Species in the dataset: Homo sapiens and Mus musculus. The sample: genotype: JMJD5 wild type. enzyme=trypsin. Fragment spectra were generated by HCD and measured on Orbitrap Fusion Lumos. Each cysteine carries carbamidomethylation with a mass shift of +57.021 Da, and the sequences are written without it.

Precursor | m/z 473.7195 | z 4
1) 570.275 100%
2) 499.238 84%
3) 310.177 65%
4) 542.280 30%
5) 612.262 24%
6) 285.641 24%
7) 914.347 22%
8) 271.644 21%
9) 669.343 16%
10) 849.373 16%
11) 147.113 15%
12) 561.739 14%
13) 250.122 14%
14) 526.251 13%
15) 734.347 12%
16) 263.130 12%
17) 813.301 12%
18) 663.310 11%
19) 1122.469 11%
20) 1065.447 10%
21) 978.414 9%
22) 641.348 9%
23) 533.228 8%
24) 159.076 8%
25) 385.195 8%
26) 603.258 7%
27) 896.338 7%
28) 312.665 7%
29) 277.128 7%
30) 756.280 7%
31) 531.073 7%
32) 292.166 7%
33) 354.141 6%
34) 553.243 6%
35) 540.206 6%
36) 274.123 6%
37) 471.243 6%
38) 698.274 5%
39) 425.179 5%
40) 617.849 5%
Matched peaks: b5 570.275, b4 499.238, y2 310.177, a5 542.280, y11 2+ 612.262, b5 2+ 285.641, b6 669.343, y7 849.373, y1 147.113, y10 2+ 561.739, b4 2+ 250.122, y4 526.251, y6 734.347, y5 663.310, y10 1122.469, y9 1065.447, y8 978.414, a6 641.348, y9 2+ 533.228, int. TG 159.076, b3 385.195, y11-H2O 2+ 603.258, b5-NH3 2+ 277.128, y2-H2O 292.166, int. HTD 354.141, b5-NH3 553.243, a4 471.243, int. DAHT 425.179
Candidate: NRNNAVTGSEDAHTDYK
How sure: 0.99
Chemical formula: C76H118N26O31; Matched intensity: 82%; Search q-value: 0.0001; Protein: UDP-N-acetylglucosamine transferase subunit ALG13 (ALG13, Q9NP73); Position in protein: 395-411; Taxon: Homo sapiens